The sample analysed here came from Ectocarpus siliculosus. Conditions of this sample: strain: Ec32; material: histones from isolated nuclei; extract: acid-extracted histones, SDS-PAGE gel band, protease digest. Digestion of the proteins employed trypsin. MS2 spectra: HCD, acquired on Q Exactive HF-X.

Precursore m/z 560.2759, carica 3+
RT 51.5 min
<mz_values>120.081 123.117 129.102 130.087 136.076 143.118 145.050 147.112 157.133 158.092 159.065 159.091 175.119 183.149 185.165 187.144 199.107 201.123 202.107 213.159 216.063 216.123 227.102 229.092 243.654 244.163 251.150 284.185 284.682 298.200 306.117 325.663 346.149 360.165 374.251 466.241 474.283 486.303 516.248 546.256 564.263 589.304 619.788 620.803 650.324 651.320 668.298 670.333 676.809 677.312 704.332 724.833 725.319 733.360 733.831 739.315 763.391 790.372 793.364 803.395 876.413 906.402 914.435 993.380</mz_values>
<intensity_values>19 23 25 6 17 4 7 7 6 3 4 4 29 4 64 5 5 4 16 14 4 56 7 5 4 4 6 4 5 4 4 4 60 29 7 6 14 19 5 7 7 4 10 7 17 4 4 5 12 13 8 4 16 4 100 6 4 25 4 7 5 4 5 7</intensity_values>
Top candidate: VINNFC(+57.02)GERDWIR (0.99)
Modifications: carbamidomethylation on C6
Intensity explained: 44%
Backbone bonds with an ion: 9 of 12
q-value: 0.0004
From protein: D-3-phosphoglycerate dehydrogenase (PDGH, D7FLK7)
Protein positions: 872-884
Identified fragments:
733.831 → y11++
185.165 → a2
175.119 → y1
790.372 → y12++
120.081 → immonium F
725.319 → y11-NH3++
213.159 → b2
474.283 → y3
677.312 → y10++ isotope
676.809 → y10++
619.788 → y9++
546.256 → y8++
466.241 → y7++
229.092 → internal NN
668.298 → y10-NH3++
724.833 → y11-H2O++
589.304 → y4
159.091 → immonium W
158.092 → y1-NH3